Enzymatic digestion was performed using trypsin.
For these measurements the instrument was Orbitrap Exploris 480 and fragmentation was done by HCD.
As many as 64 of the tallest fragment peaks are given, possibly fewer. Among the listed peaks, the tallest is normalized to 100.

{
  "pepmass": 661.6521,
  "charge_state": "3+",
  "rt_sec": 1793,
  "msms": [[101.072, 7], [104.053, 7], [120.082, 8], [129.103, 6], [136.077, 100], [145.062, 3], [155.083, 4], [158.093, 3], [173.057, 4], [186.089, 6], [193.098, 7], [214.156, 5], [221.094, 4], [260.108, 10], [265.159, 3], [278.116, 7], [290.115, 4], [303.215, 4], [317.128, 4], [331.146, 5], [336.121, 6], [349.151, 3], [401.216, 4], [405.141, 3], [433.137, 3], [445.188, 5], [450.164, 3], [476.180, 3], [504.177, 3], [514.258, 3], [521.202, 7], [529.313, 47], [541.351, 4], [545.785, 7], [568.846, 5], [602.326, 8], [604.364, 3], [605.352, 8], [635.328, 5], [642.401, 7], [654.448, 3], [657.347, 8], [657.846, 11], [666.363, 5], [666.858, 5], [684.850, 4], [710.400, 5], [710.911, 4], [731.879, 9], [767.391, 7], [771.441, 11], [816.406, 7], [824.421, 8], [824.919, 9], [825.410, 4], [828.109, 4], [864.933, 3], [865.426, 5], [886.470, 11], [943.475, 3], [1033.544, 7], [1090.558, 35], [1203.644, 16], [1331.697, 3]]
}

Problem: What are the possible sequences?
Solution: DGYNAMQIGFDEIPERK
How sure: firm, 99%

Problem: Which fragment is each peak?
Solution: Imm-Y (136.077); y4 (529.313); y9 (1090.558); y10 (1203.644); y7 (886.470); y6 (771.441); y11-NH3^2 (657.846); int MQ (260.108); y12^2 (731.879); y14^2 13C (824.919); Imm-F (120.082); y10^2 (602.326); y11-H2O^2 (657.347); y14^2 (824.421); y13^2 (767.391); Imm-M (104.053); y9^2 (545.785); int YN (278.116); Imm-Q (101.072); b5 (521.202); int GY-CO (193.098); y5 (642.401); y8 (1033.544); int NA (186.089); y1-H2O (129.103); b3 (336.121); int AMQ (331.146); int NAMQ (445.188); y11^2 (666.363); int NAM (317.128); y2 (303.215); b2 (173.057); int GY (221.094); b5-NH3 (504.177); y4^2 (265.159); a2 (145.062); y11 (1331.697); b4 (450.164); int NA-CO (158.093); int YNA (349.151); b4-NH3 (433.137)

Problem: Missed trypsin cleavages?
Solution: Uncut after R16; total 1.

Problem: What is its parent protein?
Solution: Large ribosomal subunit protein uL3 (rplC, A0A4P6HMJ8, Solidesulfovibrio carbinolicus), residues 46 to 62.

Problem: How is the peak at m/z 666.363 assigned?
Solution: For m/z 666.363, the assignment is y11^2: the last 11 residues (QIGFDEIPERK), charge 2+.